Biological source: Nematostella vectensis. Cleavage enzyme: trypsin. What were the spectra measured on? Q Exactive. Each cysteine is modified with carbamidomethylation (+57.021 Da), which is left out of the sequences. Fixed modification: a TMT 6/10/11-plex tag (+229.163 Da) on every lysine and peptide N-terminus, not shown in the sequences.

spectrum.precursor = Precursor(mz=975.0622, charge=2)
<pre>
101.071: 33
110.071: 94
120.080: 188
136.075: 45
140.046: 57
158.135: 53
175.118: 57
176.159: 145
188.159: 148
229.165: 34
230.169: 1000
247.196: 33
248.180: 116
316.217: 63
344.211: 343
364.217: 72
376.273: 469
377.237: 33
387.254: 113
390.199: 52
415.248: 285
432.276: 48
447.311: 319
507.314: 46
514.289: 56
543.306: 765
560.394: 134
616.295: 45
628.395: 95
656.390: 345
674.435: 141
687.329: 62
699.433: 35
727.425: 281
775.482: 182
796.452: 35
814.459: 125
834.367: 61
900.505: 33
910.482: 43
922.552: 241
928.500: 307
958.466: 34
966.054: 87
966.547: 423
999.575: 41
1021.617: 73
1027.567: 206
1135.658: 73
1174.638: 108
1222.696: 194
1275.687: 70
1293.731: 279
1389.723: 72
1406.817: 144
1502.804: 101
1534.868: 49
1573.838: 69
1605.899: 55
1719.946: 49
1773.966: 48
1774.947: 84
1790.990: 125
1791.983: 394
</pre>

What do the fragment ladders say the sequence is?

Precursor m/z = 975.0622, charge = 2+, neutral mass = 1948.110 Da.

Stepping through the y ions from the C-terminus, beginning from water plus a proton (19.018):
y1 376.273: +357.255 = K(+229.16)
y2 447.311: +71.038 = A
y3 560.394: +113.083 = L/I
y4 674.435: +114.041 = N
y5 775.482: +101.047 = T
y6 922.552: +147.070 = F
y7 1021.617: +99.065 = V
y8 1135.658: +114.041 = N
y9 1222.696: +87.038 = S
y10 1293.731: +71.035 = A
y11 1406.817: +113.086 = L/I
y12 1534.868: +128.051 = Q
y13 1605.899: +71.031 = A
Delta mass, final y ion to intact peptide (MH+): 343.22 = N with the terminal +229.16

The b-ion series, read from the N-terminus, with a start of 1.007 (one proton):
b1 344.211: +343.204 = N with the terminal +229.16
b2 415.248: +71.037 = A
b3 543.306: +128.058 = Q
b4 656.390: +113.084 = L/I
b5 727.425: +71.035 = A
b6 814.459: +87.034 = S
b7 928.500: +114.041 = N
b8 1027.567: +99.067 = V
b9 1174.638: +147.071 = F
b10 1275.687: +101.049 = T
b11 1389.723: +114.036 = N
b12 1502.804: +113.081 = L/I
b13 1573.838: +71.034 = A
Step from the last b ion to MH+ less water: 357.27 = K(+229.16)

The match is the peptide NAQIASNVFTNLAK. Its calculated mass is 1948.115 Da. The mass differences alone cannot distinguish L from I.

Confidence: 0.99
Fragment matches:
m/z 101.071: immonium Q
m/z 120.080: immonium F
m/z 230.169: tag ion
m/z 316.217: a1+
m/z 344.211: b1+
m/z 376.273: y1+
m/z 387.254: a2+
m/z 415.248: b2+
m/z 447.311: y2+
m/z 543.306: b3+
m/z 560.394: y3+
m/z 628.395: a4+
m/z 656.390: b4+
m/z 674.435: y4+
m/z 699.433: a5+
m/z 727.425: b5+
m/z 775.482: y5+
m/z 796.452: b6-H2O+
m/z 814.459: b6+
m/z 900.505: a7+
m/z 910.482: b7-H2O+
m/z 922.552: y6+
m/z 928.500: b7+
m/z 966.054: p-H2O++
m/z 966.547: p-NH3++
m/z 999.575: a8+
m/z 1021.617: y7+
m/z 1027.567: b8+
m/z 1135.658: y8+
m/z 1174.638: b9+
m/z 1222.696: y9+
m/z 1275.687: b10+
m/z 1293.731: y10+
m/z 1389.723: b11+
m/z 1406.817: y11+
m/z 1502.804: b12+
m/z 1534.868: y12+
m/z 1573.838: b13+
m/z 1605.899: y13+